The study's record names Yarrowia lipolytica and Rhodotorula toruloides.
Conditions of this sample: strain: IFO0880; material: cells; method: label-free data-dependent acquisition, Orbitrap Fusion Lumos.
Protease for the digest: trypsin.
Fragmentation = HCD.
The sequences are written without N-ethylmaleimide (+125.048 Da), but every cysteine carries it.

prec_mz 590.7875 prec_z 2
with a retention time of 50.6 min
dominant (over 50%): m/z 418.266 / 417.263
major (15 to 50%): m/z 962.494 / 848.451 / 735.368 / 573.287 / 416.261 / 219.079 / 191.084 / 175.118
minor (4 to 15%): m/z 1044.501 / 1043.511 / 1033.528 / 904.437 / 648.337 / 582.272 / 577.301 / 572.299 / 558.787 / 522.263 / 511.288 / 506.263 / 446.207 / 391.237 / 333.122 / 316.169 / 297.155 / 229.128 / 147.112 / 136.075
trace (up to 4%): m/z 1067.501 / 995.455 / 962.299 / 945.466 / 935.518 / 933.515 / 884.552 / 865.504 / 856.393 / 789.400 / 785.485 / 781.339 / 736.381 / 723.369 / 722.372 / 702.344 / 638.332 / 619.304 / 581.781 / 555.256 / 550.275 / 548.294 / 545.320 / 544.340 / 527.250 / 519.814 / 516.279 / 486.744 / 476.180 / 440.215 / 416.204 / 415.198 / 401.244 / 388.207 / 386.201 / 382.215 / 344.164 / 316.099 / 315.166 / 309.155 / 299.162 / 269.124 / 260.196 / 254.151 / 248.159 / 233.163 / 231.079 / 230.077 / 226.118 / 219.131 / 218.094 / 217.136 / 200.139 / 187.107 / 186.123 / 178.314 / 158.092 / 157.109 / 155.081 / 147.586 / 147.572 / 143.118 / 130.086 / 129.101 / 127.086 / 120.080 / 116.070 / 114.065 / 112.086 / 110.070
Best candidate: M(ox)ANLSAADMLK [99%]
Mods: oxidation on M1 | Formula: C48H85N13O17S2 | Explained intensity: 36% | Backbone bonds with an ion: 10 of 10 | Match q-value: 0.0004 | Neutral mass: 1179.560 Da
Annotation: y7 at 735.368, b2 at 219.079, y9 at 962.494, a2 at 191.084, y8 at 848.451, p-CH4SO++ at 558.787, b3 at 333.122, y6 at 648.337, p-NH3++ at 582.272, y10 at 1033.528, y1 at 147.112, b4 at 446.207, y5 at 577.301, y4 at 506.263, int NLS-H2O at 297.155, y3 at 391.237, y2 at 260.196, b3-CH4SO at 269.124, b2-CH4SO at 155.081, y1-H2O at 129.101, y9-NH3 at 945.466, int NLS at 315.166, y1-NH3 at 130.086, p-H2O++ at 581.781, int ANLS at 386.201, b3-NH3 at 316.099